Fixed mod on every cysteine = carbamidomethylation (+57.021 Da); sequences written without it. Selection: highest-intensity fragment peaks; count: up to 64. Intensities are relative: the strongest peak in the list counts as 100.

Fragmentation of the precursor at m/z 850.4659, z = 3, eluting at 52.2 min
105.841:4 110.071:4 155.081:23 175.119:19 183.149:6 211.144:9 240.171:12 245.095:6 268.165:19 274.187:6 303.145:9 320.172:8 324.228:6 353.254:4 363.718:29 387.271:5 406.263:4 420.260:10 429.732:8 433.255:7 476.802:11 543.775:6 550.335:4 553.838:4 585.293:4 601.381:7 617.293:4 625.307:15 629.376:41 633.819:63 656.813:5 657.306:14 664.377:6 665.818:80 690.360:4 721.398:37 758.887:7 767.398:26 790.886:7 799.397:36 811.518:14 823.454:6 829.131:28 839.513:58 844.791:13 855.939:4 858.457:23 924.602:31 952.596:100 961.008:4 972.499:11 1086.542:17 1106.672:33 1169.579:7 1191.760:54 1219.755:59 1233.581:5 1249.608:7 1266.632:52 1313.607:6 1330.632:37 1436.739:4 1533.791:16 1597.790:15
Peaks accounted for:
| m/z | ion |
|---|---|
| 175.119 | y1+ |
| 274.187 | y2+ |
| 387.271 | y3+ |
| 550.335 | y4+ |
| 664.377 | y5+ |
| 721.398 | y6+ |
| 858.457 | y7+ |
| 429.732 | y7++ |
| 972.499 | y8+ |
| 1086.542 | y9+ |
| 543.775 | y9++ |
| 1233.581 | y10+ |
| 617.293 | y10++ |
| 1330.632 | y11+ |
| 665.818 | y11++ |
| 1597.790 | y14+ |
| 799.397 | y14++ |
| 855.939 | y15++ |
| 961.008 | y17++ |
| 320.172 | b2+ |
| 433.255 | b3+ |
| 629.376 | b5+ |
| 363.718 | b6++ |
| 839.513 | b7+ |
| 420.260 | b7++ |
| 952.596 | b8+ |
| 476.802 | b8++ |
| 1106.672 | b10+ |
| 553.838 | b10++ |
| 1219.755 | b11+ |
| 1169.579 | y10-CH4SO+ |
| 585.293 | y10-CH4SO++ |
| 1266.632 | y11-CH4SO+ |
| 1313.607 | y11-NH3+ |
| 633.819 | y11-CH4SO++ |
| 657.306 | y11-NH3++ |
| 1436.739 | y13-CH4SO+ |
| 1533.791 | y14-CH4SO+ |
| 767.398 | y14-CH4SO++ |
| 790.886 | y14-NH3++ |
| 303.145 | b2-NH3+ |
| 601.381 | b11-H2O++ |
| 811.518 | a7+ |
| 924.602 | a8+ |
| 1191.760 | a11+ |
| 829.131 | parent-CH4SO+++ |
| 844.791 | parent-NH3+++ |
| 155.081 | internal-PG |
| 183.149 | internal-IP-CO |
| 211.144 | internal-IP |
| 245.095 | internal-PM[Oxidation] |
| 268.165 | internal-LPG |
| 324.228 | internal-PIL |
| 110.071 | H immonium |
Candidate peptides:
#1 YRIPVPILPGLPM[Oxidation]NNHGNYIVR 99%
Modifications: oxidation on M13; Elemental formula: C117H185N33O29S; Intensity explained: 94%; Organism: Homo sapiens; Observed mass: 2548.376 Da

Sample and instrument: The sample was obtained from Homo sapiens. Sample details: material: right atrium biopsy; clinical group: mitral valve regurgitation; fraction: 7. Digest: trypsin. Instrument and fragmentation method: Q Exactive, HCD.